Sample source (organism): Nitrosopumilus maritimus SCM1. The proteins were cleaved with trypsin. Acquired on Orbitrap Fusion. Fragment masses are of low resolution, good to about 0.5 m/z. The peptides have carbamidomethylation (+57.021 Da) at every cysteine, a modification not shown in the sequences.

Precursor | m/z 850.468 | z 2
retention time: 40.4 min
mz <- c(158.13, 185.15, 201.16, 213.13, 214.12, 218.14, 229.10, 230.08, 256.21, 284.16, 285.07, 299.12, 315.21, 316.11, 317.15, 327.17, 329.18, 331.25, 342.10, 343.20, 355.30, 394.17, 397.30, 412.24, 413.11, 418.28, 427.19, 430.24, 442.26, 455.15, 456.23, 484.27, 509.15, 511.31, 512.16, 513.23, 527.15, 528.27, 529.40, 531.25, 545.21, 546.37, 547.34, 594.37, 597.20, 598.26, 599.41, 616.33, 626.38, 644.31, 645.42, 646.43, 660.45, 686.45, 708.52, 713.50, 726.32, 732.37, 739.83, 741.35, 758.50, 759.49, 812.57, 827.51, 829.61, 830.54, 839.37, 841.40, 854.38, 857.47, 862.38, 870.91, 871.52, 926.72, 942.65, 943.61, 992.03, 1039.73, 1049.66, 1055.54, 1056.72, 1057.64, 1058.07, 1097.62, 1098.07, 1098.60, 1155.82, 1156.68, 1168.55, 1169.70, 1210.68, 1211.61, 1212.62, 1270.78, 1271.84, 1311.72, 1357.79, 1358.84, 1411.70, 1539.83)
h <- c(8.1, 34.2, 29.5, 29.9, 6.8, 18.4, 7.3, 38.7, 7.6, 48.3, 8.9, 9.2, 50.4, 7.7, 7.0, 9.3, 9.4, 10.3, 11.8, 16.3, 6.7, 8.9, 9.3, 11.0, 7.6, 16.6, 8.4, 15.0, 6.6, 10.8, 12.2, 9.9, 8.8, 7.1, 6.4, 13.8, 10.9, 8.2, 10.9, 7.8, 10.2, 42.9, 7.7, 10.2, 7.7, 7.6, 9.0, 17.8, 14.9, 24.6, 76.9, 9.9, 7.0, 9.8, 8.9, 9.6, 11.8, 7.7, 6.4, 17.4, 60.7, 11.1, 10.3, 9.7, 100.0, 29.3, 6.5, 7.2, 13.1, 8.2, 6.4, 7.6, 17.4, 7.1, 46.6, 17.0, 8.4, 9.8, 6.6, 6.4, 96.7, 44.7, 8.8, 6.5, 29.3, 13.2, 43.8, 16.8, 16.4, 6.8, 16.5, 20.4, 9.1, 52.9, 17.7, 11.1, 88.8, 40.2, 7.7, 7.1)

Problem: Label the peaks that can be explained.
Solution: 218.14 y2 +AK; 331.25 y3 +I; 418.28 y4 +S; 546.37 y5 +Q; 645.42 y6 +V; 758.50 y7 +I; 829.61 y8 +A; 942.65 y9 +L; 1056.72 y10 +N; 1155.82 y11 +V; 1270.78 y12 +D; 1357.79 y13 +S; 230.08 b3 +GGD; 343.20 b4 +I; 430.24 b5 +S; 545.21 b6 +D; 644.31 b7 +V; 871.52 b9 +NL; 1055.54 b11 +AI; 201.16 y2-NH3; 812.57 y8-NH3; 412.24 b5-H2O; 626.38 b7-H2O; 741.35 b8-NH3; 854.38 b9-NH3; 315.21 a4; 616.33 a7; 547.34 y5 isotope; 646.43 y6 isotope; 759.49 y7 isotope; 830.54 y8 isotope; 943.61 y9 isotope; 1057.64 y10 isotope; 1156.68 y11 isotope; 1271.84 y12 isotope; 1358.84 y13 isotope

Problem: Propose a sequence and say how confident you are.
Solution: GGDISDVNLAIVQSIAK, near certain

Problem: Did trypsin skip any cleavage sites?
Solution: None.

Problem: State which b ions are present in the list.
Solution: b3, b4, b5, b6, b7, b9 and b11.

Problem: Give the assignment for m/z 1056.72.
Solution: m/z 1056.72 corresponds to y10, i.e. the last 10 residues (NLAIVQSIAK), charge 1+.